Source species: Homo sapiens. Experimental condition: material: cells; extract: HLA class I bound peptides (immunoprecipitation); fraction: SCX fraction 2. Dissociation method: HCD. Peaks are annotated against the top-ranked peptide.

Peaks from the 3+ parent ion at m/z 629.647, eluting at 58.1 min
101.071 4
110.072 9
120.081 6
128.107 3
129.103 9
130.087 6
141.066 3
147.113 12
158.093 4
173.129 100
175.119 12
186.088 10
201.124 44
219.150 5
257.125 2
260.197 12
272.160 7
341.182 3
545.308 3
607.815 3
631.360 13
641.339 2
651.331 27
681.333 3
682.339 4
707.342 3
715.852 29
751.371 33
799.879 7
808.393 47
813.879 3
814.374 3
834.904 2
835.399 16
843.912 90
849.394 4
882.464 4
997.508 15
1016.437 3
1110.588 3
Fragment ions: 173.129 a2 | 843.912 y14²⁺ | 808.393 y13²⁺ | 201.124 b2 | 751.371 y12²⁺ | 715.852 y11²⁺ | 651.331 y10²⁺ | 835.399 y14-NH3²⁺ | 175.119 y1 | 186.088 int. AN | 799.879 y13-NH3²⁺ | 272.160 b3 | 158.093 y1-NH3 | 101.071 Imm-Q | 707.342 y11-NH3²⁺ | 607.815 y9²⁺ | 545.308 y4 | 834.904 y14-H2O²⁺ | 257.125 int. QQ
Peptide candidates:
* SLANAESQQQREQLER (0.99)
Modified residues: none; Elemental formula: C75H127N27O30; Matched intensity: 78%; Cleavages seen: 8 of 15; Measured neutral mass: 1885.919 Da